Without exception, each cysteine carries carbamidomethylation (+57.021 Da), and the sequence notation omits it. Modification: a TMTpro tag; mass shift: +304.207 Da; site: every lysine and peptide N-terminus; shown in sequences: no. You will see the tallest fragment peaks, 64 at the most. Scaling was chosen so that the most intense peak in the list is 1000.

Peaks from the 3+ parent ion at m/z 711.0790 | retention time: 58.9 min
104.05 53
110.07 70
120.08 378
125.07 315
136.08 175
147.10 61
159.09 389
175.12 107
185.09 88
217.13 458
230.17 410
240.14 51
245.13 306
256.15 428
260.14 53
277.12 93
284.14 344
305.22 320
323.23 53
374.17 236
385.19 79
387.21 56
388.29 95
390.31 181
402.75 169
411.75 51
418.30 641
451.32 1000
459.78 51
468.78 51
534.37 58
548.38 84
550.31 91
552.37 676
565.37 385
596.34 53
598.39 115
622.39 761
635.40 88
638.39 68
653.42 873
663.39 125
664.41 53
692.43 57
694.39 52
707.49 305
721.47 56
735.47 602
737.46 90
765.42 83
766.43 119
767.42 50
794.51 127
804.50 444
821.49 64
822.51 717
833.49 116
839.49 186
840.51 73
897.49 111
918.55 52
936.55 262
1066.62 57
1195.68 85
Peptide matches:
- LFGLSPFEPWTTK	99%
Monoisotopic mass: 2130.2011 Da; Precursor mass error: +6.6 ppm; Matched intensity: 74%; Bond coverage: 10 of 12; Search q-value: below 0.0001; From protein: NADH dehydrogenase [ubiquinone] 1 alpha subcomplex subunit 9, mitochondrial (Ndufa9, Q9DC69)
Peak identities: [(451.32, "y1+"), (653.42, "y3+"), (622.39, "b3+"), (822.51, "b5+"), (552.37, "y2+"), (418.30, "b1+"), (735.47, "b4+"), (217.13, "internal PF-CO"), (804.50, "b5-H2O+"), (256.15, "internal PW-CO"), (159.09, "immonium W"), (565.37, "b2+"), (120.08, "immonium F"), (284.14, "internal PW"), (305.22, "cleaved tag"), (245.13, "internal PF"), (936.55, "y5+"), (374.17, "internal PFE"), (839.49, "y4+"), (390.31, "a1+"), (794.51, "a5+"), (277.12, "internal FE"), (185.09, "internal SP"), (1195.68, "b8+"), (385.19, "internal PWT"), (821.49, "y4-H2O+"), (468.78, "y5++"), (459.78, "y5-H2O++")]

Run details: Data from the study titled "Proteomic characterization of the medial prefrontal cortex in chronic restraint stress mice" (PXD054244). The sample was sourced from Mus musculus. Sample details: material: medial prefrontal cortex. Digestion enzyme: trypsin. MS used: Orbitrap Fusion Lumos.